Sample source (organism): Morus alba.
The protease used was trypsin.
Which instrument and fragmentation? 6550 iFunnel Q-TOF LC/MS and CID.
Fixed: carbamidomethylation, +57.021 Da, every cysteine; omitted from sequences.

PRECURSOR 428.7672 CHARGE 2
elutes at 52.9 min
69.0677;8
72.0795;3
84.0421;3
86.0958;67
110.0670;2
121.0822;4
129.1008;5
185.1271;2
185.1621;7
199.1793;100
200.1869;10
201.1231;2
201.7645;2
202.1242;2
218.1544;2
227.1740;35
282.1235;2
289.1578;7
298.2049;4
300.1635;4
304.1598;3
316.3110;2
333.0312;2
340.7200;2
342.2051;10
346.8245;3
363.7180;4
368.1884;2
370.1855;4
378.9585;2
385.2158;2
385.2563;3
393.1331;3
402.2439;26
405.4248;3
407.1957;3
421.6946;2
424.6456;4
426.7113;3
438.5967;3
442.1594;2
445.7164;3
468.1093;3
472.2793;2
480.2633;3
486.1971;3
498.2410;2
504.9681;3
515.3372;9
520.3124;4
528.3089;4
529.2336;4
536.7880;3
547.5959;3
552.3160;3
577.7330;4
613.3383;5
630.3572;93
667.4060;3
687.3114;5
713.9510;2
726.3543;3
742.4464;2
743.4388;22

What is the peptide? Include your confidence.
IIDLLNR (prob. 95%)

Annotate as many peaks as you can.
y2 289.1578, y3 402.2439, y4 515.3372, y5 630.3572, y6 743.4388, b2 227.1740, b3 342.2051, y3-NH3 385.2158, y5-NH3 613.3383, y6-NH3++ 363.7180, a2 199.1793, imm. L/I 86.0958

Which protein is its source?
DEAD-box ATP-dependent RNA helicase 53 (L484_017721, W9T057, Morus notabilis), residues 235 to 241; it is shared, with other genes numbering 2.

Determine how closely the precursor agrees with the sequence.
We calculate m/z 428.7662, so the error is +2.4 ppm.

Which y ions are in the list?
y2, y3, y4, y5 and y6.